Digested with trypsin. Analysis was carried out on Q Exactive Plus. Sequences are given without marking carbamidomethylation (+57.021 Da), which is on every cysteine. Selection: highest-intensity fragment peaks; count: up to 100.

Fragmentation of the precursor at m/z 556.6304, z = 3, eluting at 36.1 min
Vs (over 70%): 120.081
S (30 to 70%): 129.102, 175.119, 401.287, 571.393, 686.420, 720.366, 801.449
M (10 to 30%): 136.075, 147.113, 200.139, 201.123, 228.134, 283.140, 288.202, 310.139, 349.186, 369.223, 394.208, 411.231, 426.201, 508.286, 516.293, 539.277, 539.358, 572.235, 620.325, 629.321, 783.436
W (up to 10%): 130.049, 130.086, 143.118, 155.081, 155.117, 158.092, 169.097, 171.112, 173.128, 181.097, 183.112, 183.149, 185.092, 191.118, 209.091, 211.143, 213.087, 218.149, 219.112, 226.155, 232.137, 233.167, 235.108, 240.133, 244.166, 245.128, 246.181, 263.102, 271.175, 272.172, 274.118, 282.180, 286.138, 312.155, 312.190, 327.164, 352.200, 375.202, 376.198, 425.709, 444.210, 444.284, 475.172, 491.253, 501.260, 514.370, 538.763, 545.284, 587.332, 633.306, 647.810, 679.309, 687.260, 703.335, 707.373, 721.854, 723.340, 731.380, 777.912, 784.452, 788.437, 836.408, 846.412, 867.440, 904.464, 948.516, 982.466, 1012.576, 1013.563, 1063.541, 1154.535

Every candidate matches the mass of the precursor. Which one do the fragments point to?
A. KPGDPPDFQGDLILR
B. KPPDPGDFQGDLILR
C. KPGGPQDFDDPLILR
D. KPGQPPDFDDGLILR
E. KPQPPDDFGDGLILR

Final answer: D, KPGQPPDFDDGLILR. How many b and y ions does each candidate match? 8 for A, 8 for B, 6 for C, 16 for D and 9 for E.

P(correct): 0.99
Identified fragments: 175.119 is y1, 288.202 is y2, 401.287 is y3, 514.370 is y4, 571.393 is y5, 686.420 is y6, 801.449 is y7, 948.516 is y8, 1063.541 is y9, 629.321 is y11²⁺, 226.155 is b2, 411.231 is b4, 508.286 is b5, 720.366 is b7, 867.440 is b8, 982.466 is b9, 158.092 is y1-NH3, 271.175 is y2-NH3, 783.436 is y7-H2O, 620.325 is y11-H2O²⁺, 394.208 is b4-NH3, 587.332 is b6-H2O, 703.335 is b7-NH3, 425.709 is b8-NH3²⁺, 143.118 is internal-GL-CO, 155.081 is internal-PG, 171.112 is internal-GL, 185.092 is internal-PD-CO, 213.087 is internal-PD, 235.108 is internal-DF-CO, 263.102 is internal-DF, 283.140 is internal-PGQ, 286.138 is internal-DGL, 310.139 is internal-PPD, 572.235 is internal-PPDFD, 687.260 is internal-PPDFDD, 120.081 is immonium F